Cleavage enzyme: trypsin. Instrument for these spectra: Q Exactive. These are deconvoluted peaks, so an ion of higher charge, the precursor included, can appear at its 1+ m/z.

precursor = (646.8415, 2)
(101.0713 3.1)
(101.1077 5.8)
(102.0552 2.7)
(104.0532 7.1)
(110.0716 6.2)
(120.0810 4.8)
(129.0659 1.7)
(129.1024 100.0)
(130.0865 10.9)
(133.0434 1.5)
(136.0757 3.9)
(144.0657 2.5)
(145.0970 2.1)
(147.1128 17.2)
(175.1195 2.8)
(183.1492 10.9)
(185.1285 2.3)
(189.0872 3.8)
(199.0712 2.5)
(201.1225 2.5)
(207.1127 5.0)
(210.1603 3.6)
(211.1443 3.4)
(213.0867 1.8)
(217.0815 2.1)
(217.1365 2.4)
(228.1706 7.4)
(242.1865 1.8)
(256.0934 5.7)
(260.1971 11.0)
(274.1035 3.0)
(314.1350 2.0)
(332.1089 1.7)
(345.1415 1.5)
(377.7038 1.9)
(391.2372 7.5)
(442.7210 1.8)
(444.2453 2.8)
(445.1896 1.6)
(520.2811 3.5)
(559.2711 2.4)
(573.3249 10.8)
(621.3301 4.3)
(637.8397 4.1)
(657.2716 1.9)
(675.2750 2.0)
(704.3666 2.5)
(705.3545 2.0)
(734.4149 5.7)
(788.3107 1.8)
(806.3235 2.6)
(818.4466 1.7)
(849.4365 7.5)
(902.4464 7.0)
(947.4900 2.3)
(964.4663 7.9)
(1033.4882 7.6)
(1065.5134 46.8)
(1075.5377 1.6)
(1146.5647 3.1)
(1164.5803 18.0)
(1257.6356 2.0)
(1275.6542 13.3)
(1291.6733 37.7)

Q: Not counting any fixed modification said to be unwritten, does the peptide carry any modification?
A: No, none.

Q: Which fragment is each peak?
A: 147.1128 y1+, 260.1971 y2+, 391.2372 y3+, 520.2811 y4+, 621.3301 y5+, 734.4149 y6+, 849.4365 y7+, 964.4663 y8+, 1065.5134 y9+, 1164.5803 y10+, 228.1706 b2+, 444.2453 b4+, 559.2711 b5+, 902.4464 b8+, 1033.4882 b9+, 1146.5647 b10+, 129.1024 y1-H2O+, 130.0865 y1-NH3+, 242.1865 y2-H2O+, 210.1603 b2-H2O+, 211.1443 b2-NH3+, 442.7210 b8-H2O++, 101.1077 a1+, 637.8397 precursor-H2O++, 189.0872 internal TD-CO, 199.0712 internal TD-H2O, 201.1225 internal VT, 217.0815 internal TD, 332.1089 internal TDD, 445.1896 internal TDDL, 102.0552 imm. E, 104.0532 imm. M

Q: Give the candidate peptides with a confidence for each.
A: {"KVTDDLTEMLK": "99%"}

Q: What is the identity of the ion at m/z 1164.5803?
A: m/z 1164.5803 is y10+: the last 10 residues (VTDDLTEMLK), charge 1+.

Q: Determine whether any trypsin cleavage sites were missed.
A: Yes, 1; the enzyme did not cut after K1.

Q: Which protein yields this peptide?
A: Elongation factor 1-delta (NEMVEDRAFT_v1g219557, A7SYL3), residues 91 to 101.

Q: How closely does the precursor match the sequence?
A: The theoretical m/z is 646.8420, which gives an error of -0.7 ppm.